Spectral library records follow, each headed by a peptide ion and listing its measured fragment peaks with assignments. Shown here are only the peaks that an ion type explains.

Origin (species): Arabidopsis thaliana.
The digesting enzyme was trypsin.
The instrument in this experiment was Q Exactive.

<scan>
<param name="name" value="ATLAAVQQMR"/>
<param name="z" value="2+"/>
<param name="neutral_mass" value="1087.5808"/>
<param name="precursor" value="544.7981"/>
<mz>84.045 86.097 101.071 143.081 143.117 145.097 155.081 157.133 158.092 171.113 173.092 175.119 185.128 187.143 197.128 215.138 242.150 256.165 268.165 286.175 306.159 329.218 339.202 357.212 410.237 417.190 428.250 434.217 562.275 661.343 715.354 732.380 803.417 916.504</mz>
<I>3 100 3 3 4 22 11 11 2 3 27 13 17 10 3 7 2 11 61 16 7 4 5 12 7 3 4 13 37 43 4 73 67 21</I>
<ion>"imm(Q-NH3)" "imm(L/I)" "imm(Q)" "AA internal" "AV-CO internal" "a2+" "b2-H2O+" "LA-CO internal" "y1-NH3+" "AV internal" "b2+" "y1+" "LA internal" "TL-CO internal" "TL-H2O internal" "TL internal" "AAV internal" "LAA internal" "b3-H2O+" "b3+" "y2+" "a4+" "b4-H2O+" "b4+" "b5-H2O+" "y3-NH3+" "b5+" "y3+" "y4+" "y5+" "y6-NH3+" "y6+" "y7+" "y8+"</ion>
</scan>
Estimated probability: 0.99

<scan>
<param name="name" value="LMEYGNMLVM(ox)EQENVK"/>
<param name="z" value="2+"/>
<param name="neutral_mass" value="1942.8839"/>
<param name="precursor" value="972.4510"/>
<mz>136.075 147.113 217.137 245.132 335.135 360.224 374.175 489.263 617.325 746.358 829.401 893.398 992.478 1105.562 1172.606 1236.599 1343.662 1407.641</mz>
<I>26 45 100 97 22 23 52 27 30 28 24 55 85 45 28 26 29 44</I>
<ion>"imm(Y)" "y1+" "a2+" "b2+" "YGN internal" "y3+" "b3+" "y4+" "y5+" "y6+" "y7-CH4SO+" "y7+" "y8+" "y9+" "y10-CH4SO+" "y10+" "y12-CH4SO+" "y12+"</ion>
</scan>
Estimated probability: 0.99

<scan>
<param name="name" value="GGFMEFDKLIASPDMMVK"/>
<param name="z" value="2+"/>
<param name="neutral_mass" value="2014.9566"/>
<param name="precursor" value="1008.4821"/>
<mz>147.112 246.179 262.117 300.118 344.125 377.218 393.153 508.261 720.339 754.857 807.370 878.406 991.483 1025.478 1104.577 1138.560 1209.598 1232.672 1296.617 1347.685 1494.765 1508.711</mz>
<I>57 62 60 20 20 21 17 35 73 17 54 100 65 75 61 46 37 40 36 41 27 34</I>
<ion>"y1+" "y2+" "b3+" "SPD internal" "PDM internal" "y3+" "b4+" "y4+" "y6+" "b14++" "y7+" "y8+" "y9+" "b9+" "y10+" "b10+" "b11+" "y11+" "b12+" "y12+" "y13+" "b14+"</ion>
</scan>
Estimated probability: 0.99

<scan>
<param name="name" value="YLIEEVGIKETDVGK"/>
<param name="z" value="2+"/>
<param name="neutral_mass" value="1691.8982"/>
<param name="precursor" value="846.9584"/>
<mz>129.102 130.086 136.075 204.134 243.132 249.159 277.154 303.202 356.220 372.174 390.237 519.280 648.318 708.883 776.412 946.517 1045.599 1174.620 1303.659</mz>
<I>49 11 44 51 13 82 100 47 14 16 24 16 18 33 32 53 28 24 34</I>
<ion>"y1-H2O+" "y1-NH3+" "imm(Y)" "y2+" "IE internal" "a2+" "b2+" "y3+" "LIE internal" "IEE internal" "b3+" "b4+" "b5+" "y13++" "y7+" "y9+" "b9+" "b10+" "y12+"</ion>
</scan>
Estimated probability: 0.99

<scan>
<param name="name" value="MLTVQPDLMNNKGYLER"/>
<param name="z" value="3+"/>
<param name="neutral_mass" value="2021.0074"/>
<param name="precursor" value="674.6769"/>
<mz>173.128 175.119 187.144 201.122 213.086 215.138 217.136 228.134 245.131 304.159 326.170 328.167 329.178 346.178 417.243 427.237 497.256 580.302 619.318 637.328 716.844 725.357 780.385 780.876 789.388 879.464 889.447 889.948 993.506 1124.546 1237.640 1449.709</mz>
<I>29 18 6 25 14 5 100 9 37 5 10 25 17 19 5 8 8 5 19 18 10 82 29 48 6 5 10 13 18 13 8 35</I>
<ion>"TV-CO internal" "y1+" "LT-CO internal" "TV internal" "PD internal" "LT internal" "a2+" "VQ internal" "b2+" "y2+" "PDL internal" "b3-H2O+" "TVQ internal" "b3+" "y3+" "b4-H2O+" "y8++" "y4+" "y10++" "y5+" "y12-NH3++" "y12++" "y13-H2O++" "y13-NH3++" "y13++" "y7+" "y15++" "y15++ isotope" "y8+" "y9+" "y10+" "y12+"</ion>
</scan>
Estimated probability: 0.99